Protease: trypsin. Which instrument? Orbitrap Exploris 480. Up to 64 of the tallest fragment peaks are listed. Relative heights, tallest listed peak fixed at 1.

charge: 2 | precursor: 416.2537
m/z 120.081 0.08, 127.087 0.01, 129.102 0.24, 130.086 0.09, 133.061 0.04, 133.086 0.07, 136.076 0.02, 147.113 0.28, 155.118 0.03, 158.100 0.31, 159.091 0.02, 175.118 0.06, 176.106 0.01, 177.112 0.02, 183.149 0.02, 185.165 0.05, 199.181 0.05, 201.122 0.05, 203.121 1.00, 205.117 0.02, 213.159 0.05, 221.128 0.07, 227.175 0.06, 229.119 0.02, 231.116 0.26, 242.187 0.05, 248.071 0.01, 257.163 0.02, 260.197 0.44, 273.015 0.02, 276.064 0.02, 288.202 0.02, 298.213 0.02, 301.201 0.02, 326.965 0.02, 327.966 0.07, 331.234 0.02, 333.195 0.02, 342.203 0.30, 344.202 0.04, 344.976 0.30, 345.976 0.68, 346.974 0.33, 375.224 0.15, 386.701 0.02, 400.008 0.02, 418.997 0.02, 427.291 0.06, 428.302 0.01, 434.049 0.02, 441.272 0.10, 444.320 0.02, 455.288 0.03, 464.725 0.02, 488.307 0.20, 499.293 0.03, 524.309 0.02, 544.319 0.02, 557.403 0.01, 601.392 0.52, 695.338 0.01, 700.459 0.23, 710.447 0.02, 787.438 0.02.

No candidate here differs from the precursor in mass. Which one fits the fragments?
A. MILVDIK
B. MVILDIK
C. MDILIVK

Candidate B.

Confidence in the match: 99%
What each peak is: y1 at 147.11, y2 at 260.20, y3 at 375.22, y4 at 488.31, y5 at 601.39, y5^2 at 301.20, y6 at 700.46, b2 at 231.12, b3 at 344.20, y1-H2O at 129.10, y1-NH3 at 130.09, y2-H2O at 242.19, a2 at 203.12, int(VI-CO) at 185.17, int(IL-CO) at 199.18, int(LD-CO) at 201.12, int(VI) at 213.16, int(IL) at 227.18, int(LD) at 229.12, int(ILD) at 342.20, int(VILD) at 441.27, int(ILDI) at 455.29